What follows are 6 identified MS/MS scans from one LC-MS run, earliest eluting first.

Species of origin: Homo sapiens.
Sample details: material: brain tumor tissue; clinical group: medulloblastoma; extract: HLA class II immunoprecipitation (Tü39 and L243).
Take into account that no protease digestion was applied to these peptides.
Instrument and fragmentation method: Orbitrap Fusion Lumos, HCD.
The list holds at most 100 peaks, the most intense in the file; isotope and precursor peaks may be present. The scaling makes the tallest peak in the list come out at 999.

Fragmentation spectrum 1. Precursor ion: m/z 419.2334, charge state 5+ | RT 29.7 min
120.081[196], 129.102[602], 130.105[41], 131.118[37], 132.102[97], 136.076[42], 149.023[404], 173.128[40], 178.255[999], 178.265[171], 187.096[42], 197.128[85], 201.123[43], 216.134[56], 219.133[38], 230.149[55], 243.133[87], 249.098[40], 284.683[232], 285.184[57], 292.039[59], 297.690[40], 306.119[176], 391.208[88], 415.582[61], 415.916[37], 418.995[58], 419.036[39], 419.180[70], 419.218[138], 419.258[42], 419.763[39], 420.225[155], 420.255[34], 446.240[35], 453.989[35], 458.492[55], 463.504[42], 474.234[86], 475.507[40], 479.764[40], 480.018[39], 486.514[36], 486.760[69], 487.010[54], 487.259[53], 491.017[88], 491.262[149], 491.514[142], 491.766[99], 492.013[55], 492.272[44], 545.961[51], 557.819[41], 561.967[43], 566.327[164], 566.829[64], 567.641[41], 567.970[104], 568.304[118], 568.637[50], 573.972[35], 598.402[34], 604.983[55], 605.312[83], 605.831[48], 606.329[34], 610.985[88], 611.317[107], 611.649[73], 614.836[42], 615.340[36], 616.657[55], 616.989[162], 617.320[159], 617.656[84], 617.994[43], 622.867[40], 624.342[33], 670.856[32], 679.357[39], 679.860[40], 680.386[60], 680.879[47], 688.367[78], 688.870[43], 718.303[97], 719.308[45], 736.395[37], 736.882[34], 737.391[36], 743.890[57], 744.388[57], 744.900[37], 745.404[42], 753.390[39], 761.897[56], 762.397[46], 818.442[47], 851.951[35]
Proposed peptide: IQSKFEDLNKRKDTKEI - high
Elemental formula: C91H154N26O30; Calculated monoisotopic mass: 2091.1324 Da; Residues whose order the peaks leave open: I1-K4, F5-E6, N9-K12, D13-E16
Peaks accounted for: imm F = 120.081; y9^2 = 566.327; y1 = 132.102; y2-H2O = 243.133; y5 = 605.312; y9^2 isotope = 566.829; y10^3 = 415.582; y11^2 = 680.386; y13^3 = 545.961; y13^2 = 818.442; y9-NH3^2 = 557.819; y10^2 = 622.867; y12-NH3^2 = 736.395; y10^3 isotope = 415.916

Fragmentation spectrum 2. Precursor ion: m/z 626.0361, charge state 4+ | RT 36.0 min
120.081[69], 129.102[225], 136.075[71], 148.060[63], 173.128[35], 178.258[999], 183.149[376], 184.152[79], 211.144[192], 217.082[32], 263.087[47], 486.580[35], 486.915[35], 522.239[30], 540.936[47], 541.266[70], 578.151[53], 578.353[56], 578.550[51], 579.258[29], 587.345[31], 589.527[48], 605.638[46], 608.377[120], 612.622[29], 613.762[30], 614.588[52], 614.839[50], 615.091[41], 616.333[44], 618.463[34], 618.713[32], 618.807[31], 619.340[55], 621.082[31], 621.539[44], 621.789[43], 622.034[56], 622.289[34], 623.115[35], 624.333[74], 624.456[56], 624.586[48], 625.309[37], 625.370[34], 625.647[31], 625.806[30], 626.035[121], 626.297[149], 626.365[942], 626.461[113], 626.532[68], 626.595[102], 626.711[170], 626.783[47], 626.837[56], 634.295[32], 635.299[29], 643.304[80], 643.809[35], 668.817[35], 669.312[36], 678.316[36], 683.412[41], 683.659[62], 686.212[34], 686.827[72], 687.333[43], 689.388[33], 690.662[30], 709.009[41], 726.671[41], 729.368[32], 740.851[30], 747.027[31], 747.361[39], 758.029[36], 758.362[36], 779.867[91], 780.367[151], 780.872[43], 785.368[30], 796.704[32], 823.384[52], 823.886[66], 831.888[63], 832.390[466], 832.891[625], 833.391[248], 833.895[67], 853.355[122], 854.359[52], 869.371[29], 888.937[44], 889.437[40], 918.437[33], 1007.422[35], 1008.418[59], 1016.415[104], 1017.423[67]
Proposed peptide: GGDFTRHNGTGGKSIYGEKFEDE - very high
Elemental formula: C107H157N31O39; Calculated monoisotopic mass: 2500.1255 Da; Residues whose order the peaks leave open: G1-D3, T5-R6, H7-G9, G17-E21
Peaks accounted for: y14^2 = 780.367; y7 = 853.355; p^4 = 626.035; y8 = 1016.415; b13^2 = 643.304; b14^2 = 686.827; imm Y = 136.075; imm F = 120.081; y8 isotope = 1017.423; y1 = 148.060; p-NH3^4 isotope = 622.034; y7 isotope = 854.359; y2 = 263.087; p-H2O^4 = 621.539; b14^2 isotope = 687.333; p-NH3^4 = 621.789; y14^2 isotope = 780.872; y19^3 = 709.009; b21^3 isotope = 747.361; y20^3 isotope = 758.362; y20^3 = 758.029; b14-NH3^2 = 678.316; b13^2 isotope = 643.809; p-NH3^4 2nd isotope = 622.289; b6 = 634.295; b21^3 = 747.027; b22^3 = 785.368; b10^2 = 522.239; b12^2 = 579.258

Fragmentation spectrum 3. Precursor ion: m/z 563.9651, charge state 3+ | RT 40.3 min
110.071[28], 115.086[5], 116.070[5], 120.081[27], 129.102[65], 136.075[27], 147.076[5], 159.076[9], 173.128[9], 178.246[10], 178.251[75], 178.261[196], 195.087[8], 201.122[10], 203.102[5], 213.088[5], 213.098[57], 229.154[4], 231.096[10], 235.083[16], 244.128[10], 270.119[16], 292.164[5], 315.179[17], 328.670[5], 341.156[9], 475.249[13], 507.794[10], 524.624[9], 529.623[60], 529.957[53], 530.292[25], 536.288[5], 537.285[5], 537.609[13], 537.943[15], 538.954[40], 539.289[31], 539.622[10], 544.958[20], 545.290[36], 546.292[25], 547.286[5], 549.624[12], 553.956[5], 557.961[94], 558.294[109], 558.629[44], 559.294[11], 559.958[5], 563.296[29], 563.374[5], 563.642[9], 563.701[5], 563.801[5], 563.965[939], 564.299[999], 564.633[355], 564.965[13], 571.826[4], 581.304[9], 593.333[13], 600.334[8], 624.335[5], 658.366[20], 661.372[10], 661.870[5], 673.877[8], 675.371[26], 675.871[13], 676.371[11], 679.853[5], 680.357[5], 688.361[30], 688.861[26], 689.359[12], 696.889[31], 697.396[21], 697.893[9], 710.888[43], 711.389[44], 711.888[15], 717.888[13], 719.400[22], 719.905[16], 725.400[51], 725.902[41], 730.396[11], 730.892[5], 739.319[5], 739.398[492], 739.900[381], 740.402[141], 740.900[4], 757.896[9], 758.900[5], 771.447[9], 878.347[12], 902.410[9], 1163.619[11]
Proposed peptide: GTRPFVISRSTFAGHG - very high
Elemental formula: C75H116N24O21; Calculated monoisotopic mass: 1688.8747 Da; Residues whose order the peaks leave open: P4-V6, S8-R9, S10-F12, H15-G16
Peaks accounted for: p^3 isotope = 564.299; p^3 = 563.965; b14^2 = 739.398; b14^2 isotope = 739.900; p^3 2nd isotope = 564.633; b14^2 2nd isotope = 740.402; p-NH3^3 = 558.294; p-H2O^3 = 557.961; y2 = 213.098; p-NH3^3 isotope = 558.629; b13^2 isotope = 711.389; b13^2 = 710.888; y15^3 isotope = 545.290; y13^2 = 688.361; imm H = 110.071; imm F = 120.081; b12^2 = 675.371; y13^2 isotope = 688.861; b6 = 658.366; y15^3 = 544.958; b3 = 315.179; y3 = 270.119; b13^2 2nd isotope = 711.888; b12^2 isotope = 675.871; p^3 3rd isotope = 564.965; y13^2 2nd isotope = 689.359; b14-H2O^2 = 730.396; b12^2 2nd isotope = 676.371; internal-IS = 201.122; b9^2 = 507.794; internal-IS-CO = 173.128; y14-NH3^2 = 757.896; y9-NH3 = 902.410; b7 = 771.447; b2 = 159.076; y4 = 341.156; y2-H2O = 195.087; b14-H2O^2 isotope = 730.892; b14^2 3rd isotope = 740.900

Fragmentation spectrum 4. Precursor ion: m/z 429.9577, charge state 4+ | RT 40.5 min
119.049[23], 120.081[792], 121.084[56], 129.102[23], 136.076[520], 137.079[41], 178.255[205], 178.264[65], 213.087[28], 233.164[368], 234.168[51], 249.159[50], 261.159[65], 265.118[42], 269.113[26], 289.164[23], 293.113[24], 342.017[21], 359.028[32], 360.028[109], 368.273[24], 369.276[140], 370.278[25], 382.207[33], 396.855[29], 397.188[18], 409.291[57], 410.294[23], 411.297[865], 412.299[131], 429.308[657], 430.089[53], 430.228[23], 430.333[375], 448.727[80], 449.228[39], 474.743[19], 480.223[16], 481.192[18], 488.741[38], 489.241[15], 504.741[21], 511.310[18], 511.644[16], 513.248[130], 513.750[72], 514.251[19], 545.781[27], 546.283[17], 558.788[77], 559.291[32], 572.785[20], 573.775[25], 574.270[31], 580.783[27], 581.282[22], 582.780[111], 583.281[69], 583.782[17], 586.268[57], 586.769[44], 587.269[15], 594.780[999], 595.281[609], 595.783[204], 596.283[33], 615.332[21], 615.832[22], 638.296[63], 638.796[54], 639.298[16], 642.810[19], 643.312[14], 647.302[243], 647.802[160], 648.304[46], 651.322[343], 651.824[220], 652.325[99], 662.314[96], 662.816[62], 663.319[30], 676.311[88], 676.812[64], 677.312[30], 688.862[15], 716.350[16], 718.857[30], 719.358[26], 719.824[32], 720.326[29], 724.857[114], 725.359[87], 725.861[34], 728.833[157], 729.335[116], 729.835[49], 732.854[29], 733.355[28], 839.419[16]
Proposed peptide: FLYEYARRHPDYS - very high
Elemental formula: C80H109N21O22; Calculated monoisotopic mass: 1715.8056 Da; Residues whose order the peaks leave open: F1-L2, Y5-H9, P10-D11, Y12-S13
Peaks accounted for: imm F = 120.081; imm Y = 136.076; a2 = 233.164; y10^2 = 647.302; y10^2 isotope = 647.802; y11^2 = 728.833; y11^2 isotope = 729.335; b11^2 = 724.857; y9^2 = 582.780; b11^2 isotope = 725.359; y9^2 isotope = 583.281; b2 = 261.159; y10-H2O^2 = 638.296; imm F isotope = 121.084; y10-H2O^2 isotope = 638.796; a2 isotope = 234.168; y11^2 2nd isotope = 729.835; y10^2 2nd isotope = 648.304; imm Y isotope = 137.079; b11^2 2nd isotope = 725.861; y11-H2O^2 = 719.824; y9-NH3^2 = 574.270; y11-H2O^2 isotope = 720.326; y2 = 269.113; y9-H2O^2 = 573.775; y4 = 481.192; y9^2 2nd isotope = 583.782; y10-H2O^2 2nd isotope = 639.298; b11-NH3^2 = 716.350

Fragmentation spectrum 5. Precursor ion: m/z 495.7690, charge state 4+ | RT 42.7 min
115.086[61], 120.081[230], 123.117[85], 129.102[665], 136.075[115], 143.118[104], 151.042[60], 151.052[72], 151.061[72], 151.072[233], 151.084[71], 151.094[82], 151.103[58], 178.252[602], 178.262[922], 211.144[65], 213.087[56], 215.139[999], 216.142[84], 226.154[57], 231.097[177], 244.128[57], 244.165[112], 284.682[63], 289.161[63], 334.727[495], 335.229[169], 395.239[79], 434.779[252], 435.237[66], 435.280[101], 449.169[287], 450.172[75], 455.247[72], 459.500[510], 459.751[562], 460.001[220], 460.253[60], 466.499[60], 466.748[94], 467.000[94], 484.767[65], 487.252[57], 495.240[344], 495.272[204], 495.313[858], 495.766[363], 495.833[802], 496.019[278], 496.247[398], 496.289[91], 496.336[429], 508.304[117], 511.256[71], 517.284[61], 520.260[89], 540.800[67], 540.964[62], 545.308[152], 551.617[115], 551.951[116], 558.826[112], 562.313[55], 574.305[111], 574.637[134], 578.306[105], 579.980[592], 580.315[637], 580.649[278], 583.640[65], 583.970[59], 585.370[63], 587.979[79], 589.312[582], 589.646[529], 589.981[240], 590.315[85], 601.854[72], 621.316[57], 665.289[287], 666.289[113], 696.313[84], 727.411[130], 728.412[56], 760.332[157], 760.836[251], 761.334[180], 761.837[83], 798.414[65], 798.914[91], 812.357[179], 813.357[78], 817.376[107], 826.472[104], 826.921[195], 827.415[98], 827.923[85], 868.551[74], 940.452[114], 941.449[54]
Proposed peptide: TDRYEFKVNAKDKGIPV - very high
Elemental formula: C89H142N24O27; Calculated monoisotopic mass: 1979.0476 Da; Residues whose order the peaks leave open: T1-E5, N9-K13, P16-V17
Peaks accounted for: y2 = 215.139; b15^3 = 589.312; b15^3 isotope = 589.646; p^4 = 495.766; b5 = 665.289; p^4 isotope = 496.019; b15^3 2nd isotope = 589.981; imm F = 120.081; b14^2 = 826.921; b6 = 812.357; b14^3 isotope = 551.951; imm Y = 136.075; b14^3 = 551.617; b7 = 940.452; b5 isotope = 666.289; b14^2 isotope = 827.415; b13^2 isotope = 798.914; b8^2 = 520.260; b14^2 2nd isotope = 827.923; b15^3 3rd isotope = 590.315; y2 isotope = 216.142; b6 isotope = 813.357; b8-H2O^2 = 511.256; b13^2 = 798.414; b7 isotope = 941.449

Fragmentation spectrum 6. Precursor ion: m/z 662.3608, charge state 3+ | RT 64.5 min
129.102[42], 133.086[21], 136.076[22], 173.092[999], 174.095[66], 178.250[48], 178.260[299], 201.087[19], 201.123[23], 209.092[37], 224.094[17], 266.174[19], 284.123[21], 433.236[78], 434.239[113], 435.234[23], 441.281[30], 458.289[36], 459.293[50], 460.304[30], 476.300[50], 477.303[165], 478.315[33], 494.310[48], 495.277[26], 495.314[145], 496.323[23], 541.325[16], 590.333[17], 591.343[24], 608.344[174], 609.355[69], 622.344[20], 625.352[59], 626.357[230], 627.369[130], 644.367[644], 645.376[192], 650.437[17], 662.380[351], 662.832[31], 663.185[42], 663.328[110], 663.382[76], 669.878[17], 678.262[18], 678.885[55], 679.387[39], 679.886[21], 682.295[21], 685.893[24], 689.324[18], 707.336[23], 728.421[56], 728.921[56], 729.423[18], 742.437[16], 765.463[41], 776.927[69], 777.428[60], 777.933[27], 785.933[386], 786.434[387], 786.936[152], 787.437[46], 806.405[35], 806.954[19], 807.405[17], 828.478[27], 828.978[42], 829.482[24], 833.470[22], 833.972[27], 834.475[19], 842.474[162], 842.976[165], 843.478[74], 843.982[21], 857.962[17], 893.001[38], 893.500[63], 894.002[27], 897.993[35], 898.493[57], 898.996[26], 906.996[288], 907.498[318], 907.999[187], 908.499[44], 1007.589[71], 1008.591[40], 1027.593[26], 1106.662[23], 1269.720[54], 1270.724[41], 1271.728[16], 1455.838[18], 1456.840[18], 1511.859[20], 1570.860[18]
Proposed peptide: EATGGKYVPRAILVDLEPG - very high
Elemental formula: C89H145N23O28; Calculated monoisotopic mass: 1984.0629 Da; Residues whose order the peaks leave open: E1-A2, T3-Y7, P9-I12, P18-G19
Peaks accounted for: y2 = 173.092; b15^2 isotope = 786.434; b15^2 = 785.933; b17^2 isotope = 907.498; b17^2 = 906.996; b17^2 2nd isotope = 907.999; b16^2 isotope = 842.976; b16^2 = 842.474; b15^2 2nd isotope = 786.936; b16^2 2nd isotope = 843.478; b15-H2O^2 = 776.927; y2 isotope = 174.095; y17^2 isotope = 893.500; b15-H2O^2 isotope = 777.428; b17-H2O^2 isotope = 898.493; b14^2 = 728.421; b14^2 isotope = 728.921; b13^2 = 678.885; b15^2 3rd isotope = 787.437; b17^2 3rd isotope = 908.499; b13^2 isotope = 679.387; y17^2 = 893.001; b8 = 806.405; b17-H2O^2 = 897.993; b16-H2O^2 isotope = 833.972; y17^2 2nd isotope = 894.002; b15-H2O^2 2nd isotope = 777.933; b17-H2O^2 2nd isotope = 898.996; b7 = 707.336; imm Y = 136.076; b16-H2O^2 = 833.470; b13^2 2nd isotope = 679.886; b16^2 3rd isotope = 843.982; b3-H2O = 284.123; b12^2 = 622.344; b2 = 201.087; b16-H2O^2 2nd isotope = 834.475; b14 isotope = 1456.840; b15 = 1570.860; b14 = 1455.838; b14^2 2nd isotope = 729.423; b7-H2O = 689.324; b8 isotope = 807.405; internal-PRAILV = 650.437; b13-H2O^2 = 669.878